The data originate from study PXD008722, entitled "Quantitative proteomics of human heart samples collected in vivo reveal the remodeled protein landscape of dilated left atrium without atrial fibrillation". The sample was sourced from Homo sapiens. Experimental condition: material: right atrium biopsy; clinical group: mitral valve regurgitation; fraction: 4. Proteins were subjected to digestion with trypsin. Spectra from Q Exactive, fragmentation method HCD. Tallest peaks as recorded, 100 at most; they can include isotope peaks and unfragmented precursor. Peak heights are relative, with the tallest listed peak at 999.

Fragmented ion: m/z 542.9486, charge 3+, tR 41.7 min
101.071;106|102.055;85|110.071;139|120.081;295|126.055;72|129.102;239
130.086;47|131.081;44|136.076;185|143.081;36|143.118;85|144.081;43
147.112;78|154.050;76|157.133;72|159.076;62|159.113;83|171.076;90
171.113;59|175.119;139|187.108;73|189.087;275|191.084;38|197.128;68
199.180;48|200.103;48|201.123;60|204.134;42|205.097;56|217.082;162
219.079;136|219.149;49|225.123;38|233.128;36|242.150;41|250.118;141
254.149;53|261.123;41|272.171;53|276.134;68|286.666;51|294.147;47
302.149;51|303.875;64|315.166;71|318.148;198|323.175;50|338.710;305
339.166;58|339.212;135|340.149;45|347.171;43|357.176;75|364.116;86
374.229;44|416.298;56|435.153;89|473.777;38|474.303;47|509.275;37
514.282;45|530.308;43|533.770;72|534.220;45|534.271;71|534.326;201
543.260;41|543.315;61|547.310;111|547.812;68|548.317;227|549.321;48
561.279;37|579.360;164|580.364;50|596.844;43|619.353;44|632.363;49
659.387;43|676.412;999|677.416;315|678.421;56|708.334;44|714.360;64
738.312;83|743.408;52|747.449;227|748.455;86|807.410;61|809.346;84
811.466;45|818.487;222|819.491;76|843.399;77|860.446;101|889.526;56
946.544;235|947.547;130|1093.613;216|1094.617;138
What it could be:
1. SEM(ox)AVFGAAAPYLRK, firm, 99%
Mods: oxidation on M3
Calculated monoisotopic mass: 1625.8236 Da
Backbone bonds with an ion: 12 of 14
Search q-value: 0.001
Protein match: Myosin-7 (MYH7, P12883)
Organism: Homo sapiens
Order not fixed by the main ion series: S1-E2, L13-R14
Marked peaks: 102.055 (imm E); 120.081 (imm F); 129.102 (y(1)-H2O); 130.086 (y(1)-NH3); 136.076 (imm Y); 143.081 (int(AA)); 143.118 (int(AV-CO)); 147.112 (y(1)); 171.113 (int(AV)); 189.087 (a(2)); 191.084 (int(M(ox)A-CO)); 200.103 (int(GAA)); 205.097 (int(FG)); 217.082 (b(2)); 219.079 (int(M(ox)A)); 233.128 (int(PY-CO)); 261.123 (int(PY)); 276.134 (int(FGA)); 318.148 (int(M(ox)AV)); 338.710 (y(5)++); 339.212 (y(5)++ iso1); 347.171 (int(FGAA)); 364.116 (b(3)); 374.229 (y(6)++); 416.298 (y(3)); 435.153 (b(4)); 473.777 (y(9)++); 530.308 (int(PYLR)); 534.220 (b(5)); 547.310 (y(10)++); 547.812 (y(10)++ iso1); 579.360 (y(4)); 580.364 (y(4) iso1); 596.844 (y(11)++); 632.363 (y(12)++); 659.387 (y(5)-NH3); 676.412 (y(5)); 677.416 (y(5) iso1); 678.421 (y(5) iso2); 738.312 (b(7)); 747.449 (y(6)); 748.455 (y(6) iso1); 809.346 (b(8)); 818.487 (y(7)); 819.491 (y(7) iso1); 889.526 (y(8)); 946.544 (y(9)); 947.547 (y(9) iso1); 1093.613 (y(10)); 1094.617 (y(10) iso1)